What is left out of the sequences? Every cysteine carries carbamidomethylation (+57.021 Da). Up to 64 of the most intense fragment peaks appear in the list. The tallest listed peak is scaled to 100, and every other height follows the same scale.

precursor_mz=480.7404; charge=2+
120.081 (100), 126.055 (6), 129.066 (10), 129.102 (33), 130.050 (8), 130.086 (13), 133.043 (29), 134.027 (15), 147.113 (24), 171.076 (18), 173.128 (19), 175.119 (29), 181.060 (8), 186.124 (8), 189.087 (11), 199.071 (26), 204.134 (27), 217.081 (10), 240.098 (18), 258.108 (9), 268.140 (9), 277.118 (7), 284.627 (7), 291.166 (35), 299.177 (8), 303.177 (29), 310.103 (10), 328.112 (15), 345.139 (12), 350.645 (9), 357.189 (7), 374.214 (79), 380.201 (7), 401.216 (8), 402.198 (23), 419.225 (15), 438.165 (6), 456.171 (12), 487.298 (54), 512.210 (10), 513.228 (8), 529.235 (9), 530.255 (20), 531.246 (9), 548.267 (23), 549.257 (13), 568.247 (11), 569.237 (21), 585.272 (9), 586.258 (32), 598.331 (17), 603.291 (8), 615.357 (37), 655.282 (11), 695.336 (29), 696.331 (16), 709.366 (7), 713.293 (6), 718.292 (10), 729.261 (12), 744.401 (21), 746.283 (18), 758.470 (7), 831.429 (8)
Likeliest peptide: ESEQLAQR
Certainty: very high
Modifications: none; Molecular formula: C38H65N13O16; Precursor mass error: -1.0 ppm; Share of listed intensity explained: 32%; Cleavages seen: 7 of 7; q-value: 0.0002; Organism: Dicentrarchus labrax; Observed mass: 959.466 Da; Residues whose order the peaks leave open: none
Peak identities: y(1) (175.119); y(2) (303.177); y(3) (374.214); y(4) (487.298); y(5) (615.357); y(6) (744.401); y(7) (831.429); b(2) (217.081); y(3)-NH3 (357.189); y(5)-NH3 (598.331); b(2)-H2O (199.071); b(3)-H2O (328.112); b(4)-H2O (456.171); a(2) (189.087); int(SEQ) (345.139)
Looks chimeric with: QRENGCFEQSGK (3+, m/z 480.55): y(1) (147.113); y(2) (204.134); y(3) (291.166); y(4) (419.225); y(5) (548.267); b(5) (585.272); y(6) (695.336)

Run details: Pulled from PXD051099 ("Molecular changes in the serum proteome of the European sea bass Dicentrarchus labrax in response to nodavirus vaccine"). The sample analysed here came from Dicentrarchus labrax. Conditions of this sample: material: blood serum. Cleaved with trypsin. The data come from Orbitrap Exploris 480.